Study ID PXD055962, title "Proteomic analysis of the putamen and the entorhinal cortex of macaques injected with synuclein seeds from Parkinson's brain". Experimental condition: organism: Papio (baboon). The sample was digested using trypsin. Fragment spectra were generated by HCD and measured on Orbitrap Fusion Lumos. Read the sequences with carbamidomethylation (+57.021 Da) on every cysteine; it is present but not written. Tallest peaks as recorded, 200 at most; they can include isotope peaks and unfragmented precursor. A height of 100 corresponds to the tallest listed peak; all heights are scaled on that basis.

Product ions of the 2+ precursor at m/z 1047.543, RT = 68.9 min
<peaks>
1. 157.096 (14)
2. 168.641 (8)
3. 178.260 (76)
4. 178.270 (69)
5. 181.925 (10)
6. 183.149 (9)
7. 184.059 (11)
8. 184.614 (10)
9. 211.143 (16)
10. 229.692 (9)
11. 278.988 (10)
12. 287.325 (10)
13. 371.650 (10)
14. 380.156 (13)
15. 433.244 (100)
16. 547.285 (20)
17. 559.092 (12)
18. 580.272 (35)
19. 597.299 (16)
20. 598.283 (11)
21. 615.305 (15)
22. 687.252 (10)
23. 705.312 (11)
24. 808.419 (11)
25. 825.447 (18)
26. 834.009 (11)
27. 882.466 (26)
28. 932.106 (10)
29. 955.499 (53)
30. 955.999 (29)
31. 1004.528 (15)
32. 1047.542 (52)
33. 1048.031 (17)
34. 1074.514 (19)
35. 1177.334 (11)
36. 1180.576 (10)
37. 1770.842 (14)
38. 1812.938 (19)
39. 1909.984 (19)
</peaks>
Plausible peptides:
- SPPPSGIATLVSGIAGEEQQR | 60%
Identified fragments: 157.096: a2, 808.419: b9, 955.499: y19^2+, 955.999: y19^2+ M+1, 1047.542: precursor^2+, 1074.514: y10, 1812.938: y18, 1909.984: y19